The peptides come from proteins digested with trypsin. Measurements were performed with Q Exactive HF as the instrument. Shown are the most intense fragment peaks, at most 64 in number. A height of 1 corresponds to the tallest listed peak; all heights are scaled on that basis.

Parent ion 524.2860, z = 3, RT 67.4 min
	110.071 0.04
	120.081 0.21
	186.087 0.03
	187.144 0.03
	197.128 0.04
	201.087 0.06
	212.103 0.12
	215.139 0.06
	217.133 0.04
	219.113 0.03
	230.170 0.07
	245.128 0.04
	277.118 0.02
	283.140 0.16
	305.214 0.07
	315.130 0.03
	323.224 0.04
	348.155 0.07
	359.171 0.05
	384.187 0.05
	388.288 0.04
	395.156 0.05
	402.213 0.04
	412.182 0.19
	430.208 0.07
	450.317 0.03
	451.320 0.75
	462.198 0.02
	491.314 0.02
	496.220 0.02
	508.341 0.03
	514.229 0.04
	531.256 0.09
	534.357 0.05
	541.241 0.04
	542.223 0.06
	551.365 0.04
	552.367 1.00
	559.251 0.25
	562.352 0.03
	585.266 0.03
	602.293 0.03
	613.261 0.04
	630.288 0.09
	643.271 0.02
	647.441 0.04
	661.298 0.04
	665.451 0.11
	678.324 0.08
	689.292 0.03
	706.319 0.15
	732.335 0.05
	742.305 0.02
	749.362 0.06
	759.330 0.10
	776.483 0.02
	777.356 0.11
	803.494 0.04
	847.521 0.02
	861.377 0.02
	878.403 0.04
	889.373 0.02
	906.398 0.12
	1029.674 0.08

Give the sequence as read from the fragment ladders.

Since the precursor at m/z 524.2860 has charge 3+, its neutral mass is 1569.836 Da.

Reading the y ions from the C-terminus, with water plus a proton (19.018) as the start:
y1 451.320: +432.302 = K(+304.21)
y2 552.367: +101.047 = T
y3 665.451: +113.084 = L/I
Last y -> MH+ (whole peptide): 905.39 = a gap that this step does not resolve

From a start of one proton (1.007), the b ions read from the N-terminal end:
b2 245.128: +244.121 = maybe F + P, or L/I + M; order not shown
b3 359.171: +114.043 = N
b4 430.208: +71.037 = A
b5 559.251: +129.043 = E
b6 706.319: +147.068 = F
b7 777.356: +71.037 = A
b8 906.398: +129.042 = E
Delta mass, final b ion to full peptide (MH+ minus water): 646.43 = a gap that this step does not resolve

Result: <244.121>NAEFAELTK[TMTpro], incomplete where a mass is shown. Any L could be I.

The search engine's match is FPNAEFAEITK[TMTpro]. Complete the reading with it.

244.121 = FP (calculated 244.121)
Calculated mass 1569.836 Da; observed 1569.836 Da.

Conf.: near certain, 99%
Peak identities: y1 +K[TMTpro] = 451.320, y2 +T = 552.367, y3 +I = 665.451, b2 +FP = 245.128, b3 +N = 359.171, b4 +A = 430.208, b5 +E = 559.251, b6 +F = 706.319, b7 +A = 777.356, b8 +E = 906.398, y2-H2O = 534.357, y3-H2O = 647.441, y4-H2O = 776.483, y5-H2O = 847.521, b5-H2O = 541.241, b5-NH3 = 542.223, b6-NH3 = 689.292, b8-NH3 = 889.373, a2 = 217.133, a4 = 402.213, a5 = 531.256, a6 = 678.324, a7 = 749.362, a8 = 878.403, int(NA) = 186.087, int(IT-CO) = 187.144, int(IT-H2O) = 197.128, int(AE) = 201.087, int(PN) = 212.103, int(IT) = 215.139, int(FA) = 219.113, int(EF) = 277.118, int(PNA) = 283.140, int(NAE) = 315.130, int(AEF) = 348.155, int(PNAE) = 412.182, int(NAEF) = 462.198, int(PNAEFA) = 630.288, F immonium = 120.081, tag ion = 305.214